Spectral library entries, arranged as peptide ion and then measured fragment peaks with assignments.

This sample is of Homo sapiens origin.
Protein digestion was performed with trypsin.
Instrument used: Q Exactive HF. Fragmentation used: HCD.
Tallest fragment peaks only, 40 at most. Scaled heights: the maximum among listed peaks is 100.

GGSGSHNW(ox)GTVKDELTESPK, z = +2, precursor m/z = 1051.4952
226.155 8 y_2-18
244.166 38 y_2
331.198 31 y_3
455.202 12 a_6
465.185 11 b_6-18
483.195 25 b_6
552.217 10
561.292 14 y_5
580.214 8 b_7-17
597.237 56 b_7
674.369 10 y_6
799.309 14 b_8
803.408 20 y_7
878.932 9 y_15^2+
879.433 12 y_15^2+ iso1
918.445 15 y_8
930.420 10
957.386 8 b_10
994.964 9
1020.482 9
1033.483 19
1033.977 27
1038.436 9 b_11-18
1042.487 66 parent-18^2+
1042.987 100 parent-17^2+
1046.540 17 y_9
1056.452 14 b_11
1299.570 9 b_13
1303.677 19 y_12
1487.744 45 y_13-18
1505.757 18 y_13
1506.740 14
1601.775 9 y_14-18
1602.771 11 y_14-17
1619.787 14 y_14
1620.810 15
1771.812 10 b_17
1772.795 12
1858.829 12 b_18
1859.798 11
Confidence in the match: probable, 90%

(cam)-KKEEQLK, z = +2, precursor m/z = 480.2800
70.066 3
84.081 100 imm K-17
86.097 9 imm L/I
101.071 3 imm Q
129.102 34 y_1-18
130.087 12 y_1-17
141.102 65
143.118 6
147.113 27 y_1
186.124 21 b_1
205.452 3
210.026 4
234.048 3
252.172 7
260.196 8 y_2
303.410 3
314.220 5 b_2
371.233 3 y_3-17
374.726 3
382.231 10
384.720 3
387.727 3 y_6^2+
388.256 3 y_3
393.230 5
443.260 8 b_3
449.257 29
457.770 6
458.279 3
471.279 7 parent-18^2+
471.770 30 parent-17^2+
517.297 8 y_4
628.329 10 y_5-18
629.323 3 y_5-17
646.341 37 y_5
683.337 3 b_5-17
774.435 57 y_6
784.426 4
796.432 3
813.446 7 b_6
831.459 3
Confidence in the match: probable, 90%

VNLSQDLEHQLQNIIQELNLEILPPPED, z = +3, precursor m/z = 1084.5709
227.103 5 int PE
228.134 5 int NL
242.150 2 int QL
258.109 3 int QE
357.178 3 int QDL
360.141 16 y_3
371.192 4 int IQE
421.208 4 int PPPE
457.193 43 y_4
470.264 3 int ELNL
554.245 100 y_5
581.295 3
598.318 3
667.332 3 y_6
760.372 3 b_13^2+
816.924 6 b_14^2+
823.420 3
840.447 2
993.507 3 b_17-17^2+
1002.001 3 b_17^2+
1002.515 6
1036.517 3 b_9
1115.591 3 b_19^2+
1164.579 6 b_10
1172.121 5 b_20^2+
1219.634 2
1228.641 3
1277.652 6 b_11
1306.641 2
1326.761 2
1405.711 6 b_12
1519.766 5 b_13
1533.804 3
1606.832 2
1632.836 10 b_14
1745.931 11 b_15
1874.004 3 b_16
1874.995 4 b_16 iso1
1875.971 3
2004.016 3
Confidence in the match: confident, 99%